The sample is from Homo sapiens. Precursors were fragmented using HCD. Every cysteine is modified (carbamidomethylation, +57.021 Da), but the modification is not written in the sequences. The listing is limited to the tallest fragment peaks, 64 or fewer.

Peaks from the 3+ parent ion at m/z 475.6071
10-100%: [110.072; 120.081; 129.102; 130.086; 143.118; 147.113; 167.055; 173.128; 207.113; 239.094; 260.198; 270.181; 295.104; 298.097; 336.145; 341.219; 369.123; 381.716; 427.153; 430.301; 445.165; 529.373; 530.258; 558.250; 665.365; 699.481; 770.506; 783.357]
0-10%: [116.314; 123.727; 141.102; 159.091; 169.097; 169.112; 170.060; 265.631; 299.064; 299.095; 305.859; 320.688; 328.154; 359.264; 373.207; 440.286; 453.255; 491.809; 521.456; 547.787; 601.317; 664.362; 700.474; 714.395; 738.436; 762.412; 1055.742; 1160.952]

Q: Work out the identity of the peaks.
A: y1 +K = 147.113 | y2 +L = 260.198 | y3 +V = 359.264 | y4 +A = 430.301 | y5 +V = 529.373 | y7 +GI = 699.481 | y8 +A = 770.506 | b2 +HC = 298.097 | b3 +F = 445.165 | b4 +L = 558.250 | b5(2+) +P = 328.154 | b7 +AG = 783.357 | y1-18 = 129.102 | y1-17 = 130.086 | b3-18 = 427.153 | a4 = 530.258 | internal-PA-28 = 141.102 | internal-PA = 169.097 | internal-GIV = 270.181 | internal-AGIV = 341.219 | Imm-H = 110.072 | Imm-F = 120.081

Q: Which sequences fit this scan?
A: HCFLPAGIVAVLK
Confidence in the match: 99%

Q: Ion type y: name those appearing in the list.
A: y1, y2, y3, y4, y5, y7 and y8.

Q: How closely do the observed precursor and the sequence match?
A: The error is -1.1 ppm, given a calculated m/z of 475.6076.

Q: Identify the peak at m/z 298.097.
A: You are looking at b2 at m/z 298.097, which corresponds to the first 2 residues (HC), charge 1+.

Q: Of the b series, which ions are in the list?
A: b2, b3, b4, b5 and b7.